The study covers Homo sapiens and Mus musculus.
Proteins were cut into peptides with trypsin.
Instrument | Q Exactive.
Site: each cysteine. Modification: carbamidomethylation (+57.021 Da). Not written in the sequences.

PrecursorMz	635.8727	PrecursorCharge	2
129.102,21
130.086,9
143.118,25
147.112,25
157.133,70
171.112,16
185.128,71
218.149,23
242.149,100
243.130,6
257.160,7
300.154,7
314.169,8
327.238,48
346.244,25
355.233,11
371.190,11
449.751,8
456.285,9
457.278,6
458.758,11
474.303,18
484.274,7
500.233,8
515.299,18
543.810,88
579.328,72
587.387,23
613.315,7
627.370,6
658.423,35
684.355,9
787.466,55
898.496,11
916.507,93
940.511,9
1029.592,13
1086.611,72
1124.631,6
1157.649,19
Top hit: LAGLEEALQKAK
Confidence in the match: near certain
Other possibilities: none
PTMs: none | Chemical formula: C56H99N15O18 | Theoretical neutral mass: 1269.7293 Da | Backbone bonds with an ion: 11 of 11 | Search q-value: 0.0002 | Stretches of unproven order: none
Marked peaks: 242.149 (b3), 916.507 (y8), 543.810 (y10 2+), 1086.611 (y10), 579.328 (y11 2+), 185.128 (b2), 157.133 (a2), 787.466 (y7), 327.238 (a4), 658.423 (y6), 346.244 (y3), 147.112 (y1), 143.118 (internal-GL-CO), 587.387 (y5), 218.149 (y2), 129.102 (y1-H2O), 1157.649 (y11), 515.299 (y9 2+), 474.303 (y4), 171.112 (internal-GL), 1029.592 (y9), 355.233 (b4), 371.190 (internal-AGLE), 458.758 (y8 2+), 898.496 (y8-H2O), 684.355 (b7), 130.086 (y1-NH3), 314.169 (internal-EAL), 449.751 (y8-H2O 2+), 613.315 (b6), 300.154 (internal-GLE), 257.160 (internal-QK), 484.274 (b5), 1124.631 (b11), 457.278 (y4-NH3)